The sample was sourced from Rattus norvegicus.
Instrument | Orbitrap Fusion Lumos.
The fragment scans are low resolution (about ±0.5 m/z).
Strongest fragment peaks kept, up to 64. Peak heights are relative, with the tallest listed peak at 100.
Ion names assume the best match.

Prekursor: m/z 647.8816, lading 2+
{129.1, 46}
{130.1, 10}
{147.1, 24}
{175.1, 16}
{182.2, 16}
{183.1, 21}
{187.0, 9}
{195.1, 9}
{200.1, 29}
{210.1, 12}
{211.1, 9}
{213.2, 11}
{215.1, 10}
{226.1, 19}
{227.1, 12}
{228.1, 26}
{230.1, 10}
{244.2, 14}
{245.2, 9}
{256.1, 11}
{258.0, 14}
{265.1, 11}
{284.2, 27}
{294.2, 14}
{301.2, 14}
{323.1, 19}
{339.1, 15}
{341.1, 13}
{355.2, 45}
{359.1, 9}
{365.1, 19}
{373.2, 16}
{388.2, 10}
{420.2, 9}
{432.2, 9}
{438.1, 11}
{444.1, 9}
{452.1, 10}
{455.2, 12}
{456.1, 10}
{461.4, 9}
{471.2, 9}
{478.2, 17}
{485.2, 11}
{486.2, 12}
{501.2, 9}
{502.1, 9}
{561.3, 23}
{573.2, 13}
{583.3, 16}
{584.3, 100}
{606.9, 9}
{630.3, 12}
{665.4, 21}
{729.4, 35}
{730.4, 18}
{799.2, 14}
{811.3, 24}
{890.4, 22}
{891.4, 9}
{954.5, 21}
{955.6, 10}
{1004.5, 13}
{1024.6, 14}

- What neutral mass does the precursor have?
  Evaluating 2 × (m/z − 1.00728) gives 1293.749 Da.

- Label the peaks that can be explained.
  {"y1+": 147.1, "y3+": 388.2, "y4+": 485.2, "y6+": 729.4, "y8+": 954.5, "y10++": 584.3, "b2+": 228.1, "b3+": 341.1, "b4+": 438.1, "y1-H2O+": 129.1, "b2-H2O+": 210.1, "b3-H2O+": 323.1, "b4-H2O+": 420.2, "b8-NH3+": 890.4, "a2+": 200.1, "y6+ isotope": 730.4, "b8-NH3+ isotope": 891.4, "y8+ isotope": 955.6}

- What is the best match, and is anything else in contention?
  QVLPQPM(+15.99)PIKK (prob. 0.99)

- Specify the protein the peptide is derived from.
  Rabphilin-3A (Rph3a, P47709), residues 161 to 171.

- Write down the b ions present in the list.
  b2, b3 and b4.

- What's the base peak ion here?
  The peak at m/z 584.3 is the ion y10++, which here means the last 10 residues (VLPQPMPIKK), charge 2+.

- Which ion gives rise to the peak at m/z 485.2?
  m/z 485.2 is y4+: the last 4 residues (PIKK), charge 1+.